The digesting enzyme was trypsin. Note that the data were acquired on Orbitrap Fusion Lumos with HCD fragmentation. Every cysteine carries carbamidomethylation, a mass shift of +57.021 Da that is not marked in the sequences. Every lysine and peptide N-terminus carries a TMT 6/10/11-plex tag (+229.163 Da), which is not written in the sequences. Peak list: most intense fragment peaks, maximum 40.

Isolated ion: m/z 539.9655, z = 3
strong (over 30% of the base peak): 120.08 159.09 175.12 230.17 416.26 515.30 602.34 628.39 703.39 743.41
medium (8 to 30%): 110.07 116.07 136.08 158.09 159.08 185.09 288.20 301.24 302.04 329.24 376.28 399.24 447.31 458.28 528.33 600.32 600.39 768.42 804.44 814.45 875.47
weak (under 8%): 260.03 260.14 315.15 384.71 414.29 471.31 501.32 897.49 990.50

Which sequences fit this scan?
VEGLDATTWQIR
Estimated probability: 0.99

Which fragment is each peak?
y1-17 at 158.09, imm(W) at 159.09, y1 at 175.12, whole tag at 230.17, y2 at 288.20, a1 at 301.24, internal WQ at 315.15, b1 at 329.24, y3-17 at 399.24, y3 at 416.26, b2 at 458.28, b3 at 515.30, a4 at 600.39, y4 at 602.34, b4 at 628.39, y5 at 703.39, b5 at 743.41, y6 at 804.44, b6 at 814.45, y7 at 875.47, b7-18 at 897.49, y8 at 990.50

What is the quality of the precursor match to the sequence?
Theory gives m/z 539.9648; the error is then +1.3 ppm.

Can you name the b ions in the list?
b1, b2, b3, b4, b5 and b6.